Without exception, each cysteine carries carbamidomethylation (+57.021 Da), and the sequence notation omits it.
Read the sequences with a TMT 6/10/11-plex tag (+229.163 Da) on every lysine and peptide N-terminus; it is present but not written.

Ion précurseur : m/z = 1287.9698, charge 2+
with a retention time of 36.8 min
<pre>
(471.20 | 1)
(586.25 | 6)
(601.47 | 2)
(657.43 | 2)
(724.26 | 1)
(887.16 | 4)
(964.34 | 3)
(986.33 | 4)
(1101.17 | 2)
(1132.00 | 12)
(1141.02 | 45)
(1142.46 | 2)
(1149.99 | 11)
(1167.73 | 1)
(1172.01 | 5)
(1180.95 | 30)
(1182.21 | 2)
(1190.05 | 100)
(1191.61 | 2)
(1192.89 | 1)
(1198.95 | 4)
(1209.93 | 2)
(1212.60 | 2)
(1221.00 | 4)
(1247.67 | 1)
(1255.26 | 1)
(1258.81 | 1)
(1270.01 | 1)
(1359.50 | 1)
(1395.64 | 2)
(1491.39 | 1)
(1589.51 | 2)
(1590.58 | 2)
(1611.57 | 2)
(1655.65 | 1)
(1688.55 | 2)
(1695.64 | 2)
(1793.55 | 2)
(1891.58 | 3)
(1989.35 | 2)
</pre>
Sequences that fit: {"LQDS(ph)S(ph)S(ph)EEEDVTEETDHR": 0.90}
Calculated monoisotopic mass: 2573.9288 Da | Precursor mass error: -1.5 ppm | Share of listed intensity explained: 10% | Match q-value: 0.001
Peak assignments: 586.25 b3, 657.43 y5, 887.16 y7, 986.33 y8, 1101.17 y9, 1491.39 b10-H3PO4, 1590.58 b11-H3PO4, 1688.55 b11, 1891.58 y15-H3PO4, 1989.35 y15

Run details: Sample organism: Homo sapiens. Recorded for this sample: strain: HEK293T; material: cells; extract: phosphopeptide enrichment (Fe-NTA); fraction: 2. Cleaved with trypsin. The fragmentation method was CID, and the measurements were made on Orbitrap Fusion Lumos. Fragment tolerance: 0.5 m/z.